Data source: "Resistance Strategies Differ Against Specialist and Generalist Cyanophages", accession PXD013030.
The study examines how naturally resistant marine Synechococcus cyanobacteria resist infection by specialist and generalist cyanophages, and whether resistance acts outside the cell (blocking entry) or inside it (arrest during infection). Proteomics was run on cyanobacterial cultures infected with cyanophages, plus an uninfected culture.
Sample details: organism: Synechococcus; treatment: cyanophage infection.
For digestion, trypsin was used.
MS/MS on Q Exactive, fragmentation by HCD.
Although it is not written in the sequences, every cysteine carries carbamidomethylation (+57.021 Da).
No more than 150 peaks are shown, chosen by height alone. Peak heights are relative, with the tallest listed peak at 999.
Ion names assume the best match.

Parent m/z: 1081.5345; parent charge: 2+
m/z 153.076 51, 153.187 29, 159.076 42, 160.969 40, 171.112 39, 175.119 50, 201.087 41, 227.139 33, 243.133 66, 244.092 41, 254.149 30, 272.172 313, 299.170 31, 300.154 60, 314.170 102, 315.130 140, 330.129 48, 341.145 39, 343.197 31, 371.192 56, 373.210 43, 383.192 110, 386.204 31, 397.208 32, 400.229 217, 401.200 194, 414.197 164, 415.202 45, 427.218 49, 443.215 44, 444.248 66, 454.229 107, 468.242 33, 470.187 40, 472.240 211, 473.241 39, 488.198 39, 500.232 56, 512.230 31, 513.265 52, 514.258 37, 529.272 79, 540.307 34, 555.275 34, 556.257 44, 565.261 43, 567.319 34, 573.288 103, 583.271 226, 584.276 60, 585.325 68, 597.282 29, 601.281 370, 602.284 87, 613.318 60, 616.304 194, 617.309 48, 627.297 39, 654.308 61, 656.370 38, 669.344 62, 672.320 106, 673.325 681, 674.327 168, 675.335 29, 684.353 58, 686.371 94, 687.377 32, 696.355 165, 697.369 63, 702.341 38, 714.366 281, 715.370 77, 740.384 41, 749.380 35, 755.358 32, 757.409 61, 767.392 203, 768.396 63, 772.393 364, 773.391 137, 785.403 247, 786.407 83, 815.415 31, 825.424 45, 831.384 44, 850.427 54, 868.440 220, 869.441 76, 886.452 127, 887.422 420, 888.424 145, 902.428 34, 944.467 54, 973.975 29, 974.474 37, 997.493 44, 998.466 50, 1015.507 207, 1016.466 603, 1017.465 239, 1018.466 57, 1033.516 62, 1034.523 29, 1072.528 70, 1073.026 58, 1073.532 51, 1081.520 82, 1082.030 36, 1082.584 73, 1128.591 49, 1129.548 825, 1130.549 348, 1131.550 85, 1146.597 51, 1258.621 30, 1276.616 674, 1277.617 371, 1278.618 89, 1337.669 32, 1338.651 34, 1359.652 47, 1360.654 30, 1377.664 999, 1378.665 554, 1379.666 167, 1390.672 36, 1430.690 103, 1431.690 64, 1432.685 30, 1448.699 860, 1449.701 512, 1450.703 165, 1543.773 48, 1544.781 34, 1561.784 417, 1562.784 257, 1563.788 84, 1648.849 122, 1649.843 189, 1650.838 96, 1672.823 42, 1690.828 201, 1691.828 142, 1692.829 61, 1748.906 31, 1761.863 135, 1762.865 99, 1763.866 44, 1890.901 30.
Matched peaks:
m/z 159.08: b2
m/z 171.11: int GL
m/z 175.12: y1
m/z 201.09: int EA
m/z 243.13: int LE
m/z 254.15: b3-H2O
m/z 272.17: y2
m/z 300.15: int GLE
m/z 314.17: int LEA
m/z 330.13: int EAE
m/z 371.19: int GLEA
m/z 373.21: a4
m/z 383.19: b4-H2O
m/z 400.23: y3
m/z 401.20: b4
m/z 443.22: int LEAE
m/z 444.25: a5
m/z 454.23: b5-H2O
m/z 472.24: b5
m/z 473.24: b5 M+1
m/z 529.27: y4
m/z 573.29: a6
m/z 583.27: b6-H2O
m/z 584.28: b6-H2O M+1
m/z 601.28: b6
m/z 602.28: b6 M+1
m/z 616.30: y5
m/z 617.31: y5 M+1
m/z 673.33: y6
m/z 674.33: y6 M+1
m/z 675.34: y6 M+2
m/z 686.37: a7
m/z 687.38: a7 M+1
m/z 696.36: b7-H2O
m/z 714.37: b7
m/z 715.37: b7 M+1
m/z 757.41: a8
m/z 767.39: b8-H2O
m/z 768.40: b8-H2O M+1
m/z 772.39: y7
m/z 773.39: y7 M+1
m/z 785.40: b8
m/z 786.41: b8 M+1
m/z 868.44: b9-H2O
m/z 869.44: b9-H2O M+1
m/z 886.45: b9
m/z 887.42: y8
m/z 888.42: y8 M+1
m/z 1015.51: b10-H2O
m/z 1016.47: y9
m/z 1017.47: y9 M+1
m/z 1018.47: y9 M+2
m/z 1033.52: b10
m/z 1034.52: b10 M+1
m/z 1072.53: prec-H2O²⁺
m/z 1073.03: prec-H2O²⁺ M+1
m/z 1073.53: prec-H2O²⁺ M+2
m/z 1128.59: b11-H2O
m/z 1129.55: y10
m/z 1130.55: y10 M+1
m/z 1131.55: y10 M+2
m/z 1146.60: b11
m/z 1276.62: y11
m/z 1277.62: y11 M+1
m/z 1278.62: y11 M+2
m/z 1359.65: y12-H2O
m/z 1360.65: y12-H2O M+1
m/z 1377.66: y12
m/z 1378.67: y12 M+1
m/z 1379.67: y12 M+2
m/z 1390.67: b13
m/z 1430.69: y13-H2O
m/z 1431.69: y13-H2O M+1
m/z 1432.69: y13-H2O M+2
m/z 1448.70: y13
m/z 1449.70: y13 M+1
m/z 1450.70: y13 M+2
m/z 1543.77: y14-H2O
m/z 1544.78: y14-H2O M+1
m/z 1561.78: y14
m/z 1562.78: y14 M+1
m/z 1563.79: y14 M+2
m/z 1672.82: y15-H2O
m/z 1690.83: y15
m/z 1691.83: y15 M+1
m/z 1692.83: y15 M+2
m/z 1761.86: y16
m/z 1762.87: y16 M+1
m/z 1763.87: y16 M+2
m/z 1890.90: b18
Sequence: TGLEAELATFLEDVGSEQPR (almost certain)
Molecular formula: C93H148N24O35 | Calculated monoisotopic mass: 2161.0539 Da | Error: +0.3 ppm | Matched intensity: 84% | Backbone bonds with an ion: 17 of 19 | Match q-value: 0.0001 | Measured neutral mass: 2161.054 Da | Residues the ladder does not order: T1-G2, L3-E4